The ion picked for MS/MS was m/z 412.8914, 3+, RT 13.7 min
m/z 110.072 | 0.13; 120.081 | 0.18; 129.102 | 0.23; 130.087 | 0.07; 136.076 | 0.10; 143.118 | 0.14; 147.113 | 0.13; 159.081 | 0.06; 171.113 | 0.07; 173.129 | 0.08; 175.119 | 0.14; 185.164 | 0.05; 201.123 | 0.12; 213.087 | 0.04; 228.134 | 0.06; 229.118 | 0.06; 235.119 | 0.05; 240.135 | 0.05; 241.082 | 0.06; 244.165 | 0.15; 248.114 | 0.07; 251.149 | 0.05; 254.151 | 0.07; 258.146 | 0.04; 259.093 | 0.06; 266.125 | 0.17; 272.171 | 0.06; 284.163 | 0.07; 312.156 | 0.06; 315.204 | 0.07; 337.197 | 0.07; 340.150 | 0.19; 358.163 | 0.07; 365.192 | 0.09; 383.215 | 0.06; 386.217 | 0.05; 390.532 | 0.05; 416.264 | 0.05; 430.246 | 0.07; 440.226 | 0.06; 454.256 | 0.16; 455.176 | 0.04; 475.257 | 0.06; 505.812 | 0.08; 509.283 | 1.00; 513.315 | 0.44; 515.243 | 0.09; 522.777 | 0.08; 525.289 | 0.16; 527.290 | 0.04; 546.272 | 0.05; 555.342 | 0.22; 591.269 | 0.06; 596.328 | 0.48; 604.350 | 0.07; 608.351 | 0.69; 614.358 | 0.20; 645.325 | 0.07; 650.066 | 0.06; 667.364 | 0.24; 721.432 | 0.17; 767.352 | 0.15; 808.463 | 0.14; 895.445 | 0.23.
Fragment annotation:
147.113	y1
244.165	y2
509.283	y5
608.351	y6
721.432	y7
808.463	y8
259.093	b2
358.163	b3
129.102	y1-H2O
130.087	y1-NH3
241.082	b2-H2O
340.150	b3-H2O
228.134	VGA internal
240.135	VAS-H2O internal
258.146	VAS internal
266.125	GAH internal
365.192	VGAH internal
110.072	immonium H
Candidate: EEVASLVGAHPK
ID confidence: 99%
Other candidates: none
Elemental formula: C54H89N15O18 | Monoisotopic mass: 1235.6510 Da | Mass error: +1.1 ppm | Matched intensity: 42% | Cleavages seen: 8 of 11 | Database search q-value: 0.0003 | Protein match: cysteine desulfurase (PPAR00522_LOCUS11277, A0A6U0VN47) | Position in protein: 107-118 | Observed mass: 1235.652 Da
Probable co-eluting peptide: EDLDVAAAAAHR/3 at m/z 413.54, with y1 175.119, y3 383.215, y4 454.256, y5 525.289, y6 596.328, y7 667.364

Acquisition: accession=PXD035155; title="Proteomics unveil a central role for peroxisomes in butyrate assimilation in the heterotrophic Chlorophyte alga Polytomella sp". In terms of species, the sample is from Polytomella sp. SAG 198.80. Conditions of this sample: strain: SAG 198.80; material: cells; medium: HBP medium with butyrate (1 gC/L); time: exponential growth phase. Proteolysis was carried out with trypsin. The experiment used Q Exactive HF as its mass spectrometer.